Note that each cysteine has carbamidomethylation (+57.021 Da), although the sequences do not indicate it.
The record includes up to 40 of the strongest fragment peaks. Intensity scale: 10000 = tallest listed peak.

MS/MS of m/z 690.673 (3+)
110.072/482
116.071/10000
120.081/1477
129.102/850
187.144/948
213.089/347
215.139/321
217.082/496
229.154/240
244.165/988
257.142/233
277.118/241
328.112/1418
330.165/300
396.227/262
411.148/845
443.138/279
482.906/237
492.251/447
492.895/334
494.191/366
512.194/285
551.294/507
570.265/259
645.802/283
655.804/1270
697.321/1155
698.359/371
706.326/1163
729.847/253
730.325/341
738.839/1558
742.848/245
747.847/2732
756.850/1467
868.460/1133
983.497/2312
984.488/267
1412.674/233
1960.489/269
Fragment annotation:
110.072: imm H
116.071: y1
120.081: imm F
187.144: internal-TI-CO
213.089: internal-DP
215.139: internal-TI
217.082: internal-DT
229.154: y2
328.112: internal-DPD
330.165: internal-ITD
396.227: b4-H2O
443.138: internal-DPDD
492.251: b9++
551.294: b5
655.804: b12++
697.321: b13-H2O++
698.359: b6
706.326: b13++
747.847: b14-H2O++
756.850: b14++
868.460: b8
983.497: b9
Assignment: DGKLHFGIDPDDTTITDLP
Assignment confidence: very high
PTMs: none
Calculated mass: 2068.9953 Da
Backbone bonds with an ion: 9 of 18
Protein match: Isoaspartyl peptidase/L-asparaginase (ASRGL1, Q7L266)
Residues: 290-308
Organism: Homo sapiens

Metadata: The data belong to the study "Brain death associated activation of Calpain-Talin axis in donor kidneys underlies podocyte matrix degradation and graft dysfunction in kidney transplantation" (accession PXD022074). The sample was prepared from Homo sapiens. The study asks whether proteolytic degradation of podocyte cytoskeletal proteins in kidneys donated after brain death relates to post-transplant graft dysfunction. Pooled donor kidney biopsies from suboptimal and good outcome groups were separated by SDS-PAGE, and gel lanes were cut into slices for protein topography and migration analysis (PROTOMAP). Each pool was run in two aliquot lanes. Sample details: run type: fraction series; material: kidney cortex biopsy, pooled; fraction: gel slice 22. Cleaved with trypsin. Tandem mass spectra were obtained on Q Exactive HF.